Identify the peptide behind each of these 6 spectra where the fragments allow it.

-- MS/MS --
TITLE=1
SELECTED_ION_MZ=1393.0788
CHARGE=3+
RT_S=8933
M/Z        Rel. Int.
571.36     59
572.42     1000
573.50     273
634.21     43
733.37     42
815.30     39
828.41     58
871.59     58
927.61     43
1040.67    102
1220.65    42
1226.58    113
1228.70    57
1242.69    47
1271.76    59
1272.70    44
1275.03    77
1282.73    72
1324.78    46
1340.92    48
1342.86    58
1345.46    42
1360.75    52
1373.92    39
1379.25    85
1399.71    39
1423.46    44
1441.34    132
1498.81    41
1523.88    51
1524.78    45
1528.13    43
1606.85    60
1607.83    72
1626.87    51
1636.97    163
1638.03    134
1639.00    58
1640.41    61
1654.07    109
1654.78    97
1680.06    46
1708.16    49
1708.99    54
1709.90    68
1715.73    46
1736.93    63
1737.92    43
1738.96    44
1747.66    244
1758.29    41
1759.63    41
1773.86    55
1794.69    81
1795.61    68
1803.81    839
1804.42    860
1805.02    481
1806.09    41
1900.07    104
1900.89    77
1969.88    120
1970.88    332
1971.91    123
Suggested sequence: [+229.1629]-YTLNDTGLLGDDVEYAPLTVSVIVQDEGVDAIPVK[+229.1629]
Match probability: 0.60
Could also be: none close
Marked peaks: y3 572.42; y3 13C 573.50; y6 871.59; b9 1220.65; y10 1271.76; y10 13C 1272.70; y11 1399.71; y12 1498.81; b13 1606.85; b13 13C 1607.83; b29^2+ 1654.07; b32-H2O^2+ 1794.69; b32^2+ 1803.81; b16 1969.88

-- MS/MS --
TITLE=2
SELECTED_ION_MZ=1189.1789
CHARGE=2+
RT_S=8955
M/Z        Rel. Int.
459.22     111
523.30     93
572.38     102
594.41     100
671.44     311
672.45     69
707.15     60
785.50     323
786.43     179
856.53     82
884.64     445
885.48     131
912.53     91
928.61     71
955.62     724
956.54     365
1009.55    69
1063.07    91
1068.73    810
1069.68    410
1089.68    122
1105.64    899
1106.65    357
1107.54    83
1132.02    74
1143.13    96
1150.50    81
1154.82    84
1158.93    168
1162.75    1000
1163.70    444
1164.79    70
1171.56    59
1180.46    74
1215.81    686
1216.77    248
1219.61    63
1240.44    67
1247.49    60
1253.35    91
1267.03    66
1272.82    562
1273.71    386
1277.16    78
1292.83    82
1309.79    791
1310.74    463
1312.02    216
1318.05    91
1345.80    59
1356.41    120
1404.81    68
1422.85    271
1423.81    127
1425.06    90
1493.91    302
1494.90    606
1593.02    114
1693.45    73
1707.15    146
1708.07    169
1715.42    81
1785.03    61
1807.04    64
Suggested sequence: [+229.1629]-TQLVNVAIFGPPWMAFK[+229.1629]
Match probability: 0.99
Could also be: none close
Calculated mass: 2376.3434 Da; Precursor error: -0.1 ppm; Share of listed intensity explained: 79%; Protein: Cell surface glycoprotein MUC18 (MCAM, P43121); Species: Homo sapiens
Marked peaks: b2 459.22; y2 523.30; b3 572.38; y3 594.41; b4 671.44; b4 13C 672.45; b5 785.50; b5 13C 786.43; a6 856.53; b6 884.64; b6 13C 885.48; b7 955.62; b7 13C 956.54; b8 1068.73; b8 13C 1069.68; y7 1105.64; y7 13C 1106.65; y8 1162.75; y8 13C 1163.70; precursor-H2O^2+ 1180.46; b9 1215.81; b9 13C 1216.77; b10 1272.82; b10 13C 1273.71; y9-NH3 1292.83; y9 1309.79; y9 13C 1310.74; y10-H2O 1404.81; y10 1422.85; y10 13C 1423.81; y11 1493.91; y12 1593.02; y13 1707.15; y13 13C 1708.07

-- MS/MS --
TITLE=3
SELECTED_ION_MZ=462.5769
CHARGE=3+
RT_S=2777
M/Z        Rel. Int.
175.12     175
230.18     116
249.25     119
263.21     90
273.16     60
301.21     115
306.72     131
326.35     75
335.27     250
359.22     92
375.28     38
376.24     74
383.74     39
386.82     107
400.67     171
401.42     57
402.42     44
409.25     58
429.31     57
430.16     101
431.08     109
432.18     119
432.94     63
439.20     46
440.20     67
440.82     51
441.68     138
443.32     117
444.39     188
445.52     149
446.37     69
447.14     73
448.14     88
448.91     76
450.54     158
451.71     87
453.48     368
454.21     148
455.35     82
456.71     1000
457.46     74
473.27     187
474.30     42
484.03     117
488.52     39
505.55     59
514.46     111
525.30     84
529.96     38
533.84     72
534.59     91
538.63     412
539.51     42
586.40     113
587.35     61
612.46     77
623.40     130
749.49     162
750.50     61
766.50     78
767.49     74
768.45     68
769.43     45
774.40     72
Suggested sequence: [+229.1629]-ASHSGMINPSR
Match probability: 0.99
Could also be: none close
Calculated mass: 1384.7084 Da; Precursor error: +0.3 ppm; Share of listed intensity explained: 38%; Protein: Protein jagged-1 (JAG1, P78504); Species: Homo sapiens
Marked peaks: y1 175.12; b3^2+ 263.21; a1 273.16; b1 301.21; b4^2+ 306.72; b5^2+ 335.27; y3 or y6^2+ 359.22; b6^2+ 400.67; precursor-H2O^3+ 456.71; b7^2+ 457.46; y4 473.27; y4 13C 474.30; b8^2+ 514.46; b3 525.30; y5 586.40; b4 612.46; y7 774.40

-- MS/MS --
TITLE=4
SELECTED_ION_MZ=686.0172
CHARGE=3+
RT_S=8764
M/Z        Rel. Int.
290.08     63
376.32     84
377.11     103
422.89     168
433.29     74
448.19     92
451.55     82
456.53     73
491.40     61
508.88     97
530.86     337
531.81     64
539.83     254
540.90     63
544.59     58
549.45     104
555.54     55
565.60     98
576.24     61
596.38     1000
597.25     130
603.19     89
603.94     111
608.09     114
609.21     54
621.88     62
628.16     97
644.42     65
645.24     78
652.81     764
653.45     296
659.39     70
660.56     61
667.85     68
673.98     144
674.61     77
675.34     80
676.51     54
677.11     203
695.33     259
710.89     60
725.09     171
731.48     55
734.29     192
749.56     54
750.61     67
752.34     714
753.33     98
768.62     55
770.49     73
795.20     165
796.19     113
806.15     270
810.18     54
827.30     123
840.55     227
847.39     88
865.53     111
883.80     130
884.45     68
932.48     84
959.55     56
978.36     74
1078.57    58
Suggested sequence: [+229.1629]-FNPIETFLLGSC[+57.0215]ASDR
Match probability: 0.99
Could also be: none close
Calculated mass: 2055.0298 Da; Precursor error: -0.0 ppm; Share of listed intensity explained: 49%; Protein: DDB1- and CUL4-associated factor 13 (DCAF13, Q9NV06); Species: Homo sapiens
Marked peaks: y2 290.08; y3 or b1 377.11; y8^2+ 433.29; y4 448.19; b2 491.40; b8^2+ 596.38; y5 608.09; y5 13C 609.21; b9^2+ 652.81; y6 695.33; b11^2+ 725.09; y7-H2O 734.29; y7 752.34; y7 13C 753.33; y15^2+ or b13^2+ 840.55; y8 865.53; b14^2+ 883.80; b15-H2O^2+ 932.48; y9 978.36; b7 1078.57

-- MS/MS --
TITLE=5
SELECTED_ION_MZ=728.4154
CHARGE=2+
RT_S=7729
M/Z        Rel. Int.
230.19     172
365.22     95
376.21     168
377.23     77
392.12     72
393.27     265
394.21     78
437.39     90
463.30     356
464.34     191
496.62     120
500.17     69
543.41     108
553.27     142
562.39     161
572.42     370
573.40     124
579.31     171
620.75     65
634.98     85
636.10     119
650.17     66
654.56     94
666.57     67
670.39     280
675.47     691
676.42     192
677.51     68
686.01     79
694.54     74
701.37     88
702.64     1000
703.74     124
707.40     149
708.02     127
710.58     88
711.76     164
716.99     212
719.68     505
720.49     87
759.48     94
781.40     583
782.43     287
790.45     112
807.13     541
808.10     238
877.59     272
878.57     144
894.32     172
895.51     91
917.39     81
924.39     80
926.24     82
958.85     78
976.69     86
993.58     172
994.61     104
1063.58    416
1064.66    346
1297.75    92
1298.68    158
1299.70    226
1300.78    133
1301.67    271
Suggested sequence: [+229.1629]-YWSDLVSK[+229.1629]
Match probability: 0.99
Could also be: none close
Calculated mass: 1454.8175 Da; Precursor error: -0.9 ppm; Share of listed intensity explained: 44%; Protein: Testis-expressed protein 2 (TEX2, Q8IWB9); Species: Homo sapiens
Marked peaks: a1 365.22; y1 376.21; b1 393.27; b1 13C 394.21; y2 463.30; y3 562.39; b2 579.31; y4 675.47; y4 13C 676.42; precursor-H2O^2+ 719.68; b4 781.40; b4 13C 782.43; y5 790.45; y6 877.59; y6 13C 878.57; b5 894.32; b5 13C 895.51; b6 993.58; b6 13C 994.61; y7 1063.58; y7 13C 1064.66

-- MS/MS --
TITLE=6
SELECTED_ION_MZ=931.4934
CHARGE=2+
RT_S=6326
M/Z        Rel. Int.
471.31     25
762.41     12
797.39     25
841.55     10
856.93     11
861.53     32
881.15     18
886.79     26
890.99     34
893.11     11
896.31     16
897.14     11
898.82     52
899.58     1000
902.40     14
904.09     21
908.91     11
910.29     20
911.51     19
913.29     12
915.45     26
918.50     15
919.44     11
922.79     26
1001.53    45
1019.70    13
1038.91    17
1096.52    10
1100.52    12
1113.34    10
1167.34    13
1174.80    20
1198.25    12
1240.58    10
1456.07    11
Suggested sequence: [+229.1629]-LQSGM[+15.9949]VPNQYNPLR
Match probability: 0.90
Could also be: none close
Calculated mass: 1860.9719 Da; Precursor error: +0.2 ppm; Share of listed intensity explained: 6%; Protein: Neurogenic locus notch homolog protein 1 (NOTCH1, P46531); Species: Homo sapiens
Marked peaks: b2 471.31; b6 861.53; y8 1001.53

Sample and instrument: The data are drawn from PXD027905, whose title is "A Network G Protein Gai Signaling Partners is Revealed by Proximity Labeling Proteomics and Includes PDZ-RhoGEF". Organism of origin: Homo sapiens. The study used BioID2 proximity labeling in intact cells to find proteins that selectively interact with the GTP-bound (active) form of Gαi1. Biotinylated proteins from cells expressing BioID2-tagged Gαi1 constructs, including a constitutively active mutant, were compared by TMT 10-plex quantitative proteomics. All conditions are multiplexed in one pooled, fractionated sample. Enzyme: trypsin. Mass spectrometer Orbitrap Fusion, fragmentation CID. The fragment scans are low resolution (about ±0.5 m/z).